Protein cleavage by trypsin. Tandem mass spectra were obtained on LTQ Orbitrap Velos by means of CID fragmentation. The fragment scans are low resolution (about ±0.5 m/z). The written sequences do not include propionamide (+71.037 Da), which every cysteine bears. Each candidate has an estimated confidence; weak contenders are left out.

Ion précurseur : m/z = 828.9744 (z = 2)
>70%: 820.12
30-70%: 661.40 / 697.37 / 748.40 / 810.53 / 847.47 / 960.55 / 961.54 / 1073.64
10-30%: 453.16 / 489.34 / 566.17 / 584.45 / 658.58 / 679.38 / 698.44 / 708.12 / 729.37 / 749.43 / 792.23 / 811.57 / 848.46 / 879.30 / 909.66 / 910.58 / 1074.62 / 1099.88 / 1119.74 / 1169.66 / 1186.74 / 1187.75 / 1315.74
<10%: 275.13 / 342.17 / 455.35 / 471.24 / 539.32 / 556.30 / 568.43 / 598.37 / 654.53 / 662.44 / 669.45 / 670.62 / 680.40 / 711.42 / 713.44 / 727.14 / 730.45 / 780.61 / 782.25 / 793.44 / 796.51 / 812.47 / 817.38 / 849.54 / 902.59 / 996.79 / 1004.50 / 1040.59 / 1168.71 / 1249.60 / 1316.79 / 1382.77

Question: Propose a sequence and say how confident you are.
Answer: ELVELLIVSGDVDKK
Reliability: 0.99
Not ruled out: none

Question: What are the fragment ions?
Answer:
- y2, 275.13
- b3, 342.17
- b4-H2O, 453.16
- b4, 471.24
- y4, 489.34
- a5, 556.30
- b5, 584.45
- y12^2, 658.58
- y6, 661.40
- y6 13C, 662.44
- a6, 669.45
- b6-H2O, 679.38
- b6-H2O 13C, 680.40
- b6, 697.37
- b6 13C, 698.44
- y13^2, 708.12
- y7, 748.40
- y7 13C, 749.43
- b7, 810.53
- precursor-H2O^2, 820.12
- y8, 847.47
- y8 13C, 848.46
- b8, 909.66
- b8 13C, 910.58
- y9, 960.55
- y9 13C, 961.54
- b9, 996.79
- y10, 1073.64
- y10 13C, 1074.62
- y11-NH3, 1169.66
- y11, 1186.74
- y11 13C, 1187.75
- b12-H2O, 1249.60
- y12, 1315.74
- y12 13C, 1316.79
- b13, 1382.77

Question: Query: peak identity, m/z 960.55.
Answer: m/z: 960.55 | Ion: y9 | Description: the last 9 residues (IVSGDVDKK), charge 1+

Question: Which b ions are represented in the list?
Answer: b3, b4, b5, b6, b7, b8, b9 and b13.